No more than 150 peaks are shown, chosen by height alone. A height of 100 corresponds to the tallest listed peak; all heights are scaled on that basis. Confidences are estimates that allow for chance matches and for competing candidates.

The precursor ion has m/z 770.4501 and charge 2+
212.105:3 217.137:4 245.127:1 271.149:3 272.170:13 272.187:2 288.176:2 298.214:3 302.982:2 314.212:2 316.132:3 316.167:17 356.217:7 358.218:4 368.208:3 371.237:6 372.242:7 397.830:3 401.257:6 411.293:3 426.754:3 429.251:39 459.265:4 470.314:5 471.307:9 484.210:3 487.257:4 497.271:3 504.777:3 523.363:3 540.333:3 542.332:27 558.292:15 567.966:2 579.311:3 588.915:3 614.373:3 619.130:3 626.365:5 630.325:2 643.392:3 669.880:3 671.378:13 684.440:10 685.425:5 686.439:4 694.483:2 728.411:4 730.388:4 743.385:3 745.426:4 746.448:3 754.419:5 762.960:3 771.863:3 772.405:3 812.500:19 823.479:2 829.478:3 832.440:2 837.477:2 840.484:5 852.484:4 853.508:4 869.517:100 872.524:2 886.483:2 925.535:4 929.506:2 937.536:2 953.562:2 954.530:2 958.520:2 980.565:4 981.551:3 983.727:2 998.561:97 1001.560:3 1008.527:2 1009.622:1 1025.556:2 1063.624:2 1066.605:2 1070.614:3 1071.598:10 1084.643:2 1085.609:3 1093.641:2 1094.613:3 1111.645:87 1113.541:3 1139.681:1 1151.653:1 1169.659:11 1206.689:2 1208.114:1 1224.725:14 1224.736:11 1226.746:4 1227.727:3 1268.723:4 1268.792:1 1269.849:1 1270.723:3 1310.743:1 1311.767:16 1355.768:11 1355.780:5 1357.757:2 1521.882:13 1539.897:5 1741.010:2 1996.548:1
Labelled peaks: 272.170 [y2]; 288.176 [a3]; 316.167 [b3]; 356.217 [internal-LLE]; 358.218 [internal-IML]; 371.237 [y3]; 401.257 [a4]; 426.754 [y7-NH3++]; 429.251 [b4]; 470.314 [y4]; 487.257 [internal-MLLE]; 542.332 [b5]; 669.880 [y11-NH3++]; 671.378 [b6]; 684.440 [y5]; 812.500 [y6]; 852.484 [y7-NH3]; 869.517 [y7]; 998.561 [y8]; 1093.641 [y9-H2O]; 1094.613 [y9-NH3]; 1111.645 [y9]; 1151.653 [b10-H2O]; 1169.659 [b10]; 1224.736 [y10]; 1268.723 [b11]; 1355.768 [y11]; 1539.897 [parent]
Proposed peptides:
1. AIMLLEGQK(hib)VVPR 0.90
Precursor mass error: +0.1 ppm
Intensity explained: 64%
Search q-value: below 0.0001
Protein match: Epimerase family protein SDR39U1 (Sdr39u1, Q5M8N4)
Organism: Mus musculus
Measured neutral mass: 1538.886 Da

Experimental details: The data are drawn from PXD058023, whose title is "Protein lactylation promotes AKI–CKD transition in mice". Sample origin: Mus musculus. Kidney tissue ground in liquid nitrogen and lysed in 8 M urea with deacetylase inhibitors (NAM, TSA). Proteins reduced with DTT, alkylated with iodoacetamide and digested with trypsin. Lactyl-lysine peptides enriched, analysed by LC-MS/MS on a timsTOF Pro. The peptides result from digestion with trypsin. The peptides were measured on timsTOF Pro. Charge deconvolution was applied to those fragments whose charge was readable.